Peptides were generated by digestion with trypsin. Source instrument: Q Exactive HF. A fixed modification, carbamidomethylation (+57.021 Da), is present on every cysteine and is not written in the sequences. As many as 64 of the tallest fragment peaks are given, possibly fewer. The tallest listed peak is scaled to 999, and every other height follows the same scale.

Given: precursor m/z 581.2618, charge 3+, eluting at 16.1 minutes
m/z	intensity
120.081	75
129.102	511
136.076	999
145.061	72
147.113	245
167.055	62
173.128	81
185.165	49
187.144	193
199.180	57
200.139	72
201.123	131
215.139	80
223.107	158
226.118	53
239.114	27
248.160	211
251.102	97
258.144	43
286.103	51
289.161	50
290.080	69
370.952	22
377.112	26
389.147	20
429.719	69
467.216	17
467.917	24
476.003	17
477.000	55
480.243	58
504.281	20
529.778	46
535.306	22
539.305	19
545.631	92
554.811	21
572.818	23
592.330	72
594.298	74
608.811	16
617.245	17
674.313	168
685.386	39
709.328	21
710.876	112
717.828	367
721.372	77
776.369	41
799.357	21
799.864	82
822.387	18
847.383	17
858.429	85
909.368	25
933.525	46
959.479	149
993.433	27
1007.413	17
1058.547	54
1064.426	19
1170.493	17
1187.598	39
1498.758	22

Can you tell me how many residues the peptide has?
16 amino acid residues.

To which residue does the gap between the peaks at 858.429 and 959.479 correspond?
It works out to 101.050, which fits threonine (T) (residue mass 101.048).

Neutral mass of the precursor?
M = (m/z − 1.00728) × 3 = 1740.764 Da.

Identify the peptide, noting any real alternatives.
GSYSCEVTHEGSTVTK
Probability correct: 99%
Other candidates: none found

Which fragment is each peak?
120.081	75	n/a
129.102	511	y1-H2O
136.076	999	imm. Y
145.061	72	b2
147.113	245	y1
167.055	62	n/a
173.128	81	internal VT-CO
185.165	49	n/a
187.144	193	n/a
199.180	57	n/a
200.139	72	n/a
201.123	131	internal VT
215.139	80	n/a
223.107	158	internal SY-CO
226.118	53	n/a
239.114	27	internal TH
248.160	211	y2
251.102	97	internal SY
258.144	43	n/a
286.103	51	n/a
289.161	50	n/a
290.080	69	internal CE
370.952	22	n/a
377.112	26	internal SCE
389.147	20	internal CEV
429.719	69	y8²⁺
467.216	17	n/a
467.917	24	n/a
476.003	17	n/a
477.000	55	n/a
480.243	58	y9²⁺
504.281	20	n/a
529.778	46	y10²⁺
535.306	22	y5
539.305	19	n/a
545.631	92	n/a
554.811	21	n/a
572.818	23	n/a
592.330	72	y6
594.298	74	y11²⁺
608.811	16	n/a
617.245	17	n/a
674.313	168	y12²⁺
685.386	39	n/a
709.328	21	n/a
710.876	112	n/a
717.828	367	y13²⁺
721.372	77	y7
776.369	41	n/a
799.357	21	y14²⁺
799.864	82	n/a
822.387	18	n/a
847.383	17	n/a
858.429	85	y8
909.368	25	n/a
933.525	46	n/a
959.479	149	y9
993.433	27	n/a
1007.413	17	n/a
1058.547	54	y10
1064.426	19	n/a
1170.493	17	n/a
1187.598	39	y11
1498.758	22	n/a

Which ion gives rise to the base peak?
The identity of the m/z 136.076 peak is imm. Y: the immonium ion of tyrosine.

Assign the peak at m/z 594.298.
m/z 594.298 is labelled y11²⁺, which refers to the last 11 residues (EVTHEGSTVTK), charge 2+.